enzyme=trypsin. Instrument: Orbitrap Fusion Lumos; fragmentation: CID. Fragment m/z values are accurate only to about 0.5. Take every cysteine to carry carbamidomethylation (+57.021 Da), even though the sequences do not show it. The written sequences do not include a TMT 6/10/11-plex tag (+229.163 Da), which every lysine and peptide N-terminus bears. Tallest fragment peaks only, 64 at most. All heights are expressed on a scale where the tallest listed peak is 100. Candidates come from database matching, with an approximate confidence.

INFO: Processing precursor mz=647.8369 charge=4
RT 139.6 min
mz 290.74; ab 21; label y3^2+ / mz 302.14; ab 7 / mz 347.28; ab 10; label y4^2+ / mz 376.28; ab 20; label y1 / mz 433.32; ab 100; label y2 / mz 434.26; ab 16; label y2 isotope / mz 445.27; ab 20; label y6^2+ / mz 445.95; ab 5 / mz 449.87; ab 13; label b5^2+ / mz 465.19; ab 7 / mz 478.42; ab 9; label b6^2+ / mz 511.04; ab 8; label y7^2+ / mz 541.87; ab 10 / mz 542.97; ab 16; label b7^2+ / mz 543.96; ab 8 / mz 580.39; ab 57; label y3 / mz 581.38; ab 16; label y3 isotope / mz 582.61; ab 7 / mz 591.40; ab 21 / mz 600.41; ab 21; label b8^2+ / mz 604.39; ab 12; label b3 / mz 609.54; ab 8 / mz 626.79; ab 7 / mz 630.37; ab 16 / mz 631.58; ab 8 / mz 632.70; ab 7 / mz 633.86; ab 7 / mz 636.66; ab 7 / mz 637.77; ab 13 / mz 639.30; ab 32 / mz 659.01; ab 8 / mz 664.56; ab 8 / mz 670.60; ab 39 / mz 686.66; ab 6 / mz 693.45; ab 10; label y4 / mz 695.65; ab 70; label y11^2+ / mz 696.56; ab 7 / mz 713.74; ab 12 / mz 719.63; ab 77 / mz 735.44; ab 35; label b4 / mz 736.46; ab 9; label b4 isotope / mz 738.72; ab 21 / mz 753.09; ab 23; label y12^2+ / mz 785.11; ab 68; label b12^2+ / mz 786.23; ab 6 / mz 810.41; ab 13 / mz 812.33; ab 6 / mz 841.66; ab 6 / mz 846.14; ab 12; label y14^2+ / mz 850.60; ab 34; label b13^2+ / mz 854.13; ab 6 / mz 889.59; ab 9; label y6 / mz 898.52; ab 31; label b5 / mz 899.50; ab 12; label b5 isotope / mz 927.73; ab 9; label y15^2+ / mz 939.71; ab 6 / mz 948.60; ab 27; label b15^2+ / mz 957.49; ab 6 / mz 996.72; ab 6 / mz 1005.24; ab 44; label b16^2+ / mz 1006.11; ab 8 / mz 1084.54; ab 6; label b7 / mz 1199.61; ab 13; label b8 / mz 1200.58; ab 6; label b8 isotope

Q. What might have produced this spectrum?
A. VQFMYGEDPSNAMPVIFGK
Certainty: 0.99
Lower-ranked matches: none in contention